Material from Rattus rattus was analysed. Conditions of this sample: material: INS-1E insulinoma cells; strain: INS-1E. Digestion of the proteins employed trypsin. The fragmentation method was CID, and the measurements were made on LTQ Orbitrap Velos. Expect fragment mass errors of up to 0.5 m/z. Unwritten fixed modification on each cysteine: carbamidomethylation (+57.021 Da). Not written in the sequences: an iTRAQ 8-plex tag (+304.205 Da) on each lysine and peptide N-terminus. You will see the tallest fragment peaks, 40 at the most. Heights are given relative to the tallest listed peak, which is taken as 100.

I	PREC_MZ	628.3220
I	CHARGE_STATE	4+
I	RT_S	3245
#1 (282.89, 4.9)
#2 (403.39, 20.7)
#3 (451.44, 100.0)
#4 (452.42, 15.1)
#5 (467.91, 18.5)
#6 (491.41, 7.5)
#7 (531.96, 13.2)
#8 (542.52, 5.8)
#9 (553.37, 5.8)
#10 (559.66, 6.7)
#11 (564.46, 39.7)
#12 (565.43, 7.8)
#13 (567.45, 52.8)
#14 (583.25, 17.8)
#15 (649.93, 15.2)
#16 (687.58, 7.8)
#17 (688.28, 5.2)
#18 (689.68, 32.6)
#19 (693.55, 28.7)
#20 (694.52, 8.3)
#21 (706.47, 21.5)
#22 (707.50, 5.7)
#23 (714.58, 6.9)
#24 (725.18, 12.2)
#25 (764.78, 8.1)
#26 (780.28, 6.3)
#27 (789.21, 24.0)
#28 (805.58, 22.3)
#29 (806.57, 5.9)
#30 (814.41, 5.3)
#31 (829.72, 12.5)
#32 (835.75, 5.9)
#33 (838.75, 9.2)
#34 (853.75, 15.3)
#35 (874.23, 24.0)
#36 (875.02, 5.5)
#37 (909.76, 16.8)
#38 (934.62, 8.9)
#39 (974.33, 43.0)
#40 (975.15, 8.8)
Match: N[Deamidated]ATNVEQSFMTM[Oxidation]AAEIK
Assignment confidence: 45%
Also possible: NATN[Deamidated]VEQSFMTM[Oxidation]AAEIK 40%; N[Deamidated]ATNVEQSFM[Oxidation]TMAAEIK 10%
Observed mass: 2509.259 Da
Peaks accounted for under the best match: 451.44 y1 | 282.89 y2++ | 693.55 y3 | 835.75 y5 | 542.52 y7++ | 725.18 y10++ | 789.21 y11++ | 853.75 y12++ | 491.41 b2 | 706.47 b4 | 805.58 b5 | 403.39 b5++ | 934.62 b6 | 467.91 b6++ | 531.96 b7++ | 714.58 b10++ | 838.75 b12++ | 874.23 b13++ | 909.76 b14++ | 974.33 b15++ | 829.72 b12-H2O++ | 564.46 y2 or a3 | 764.78 b11++ or y4 | 452.42 y1 13C | 694.52 y3 13C | 707.50 b4 13C | 806.57 b5 13C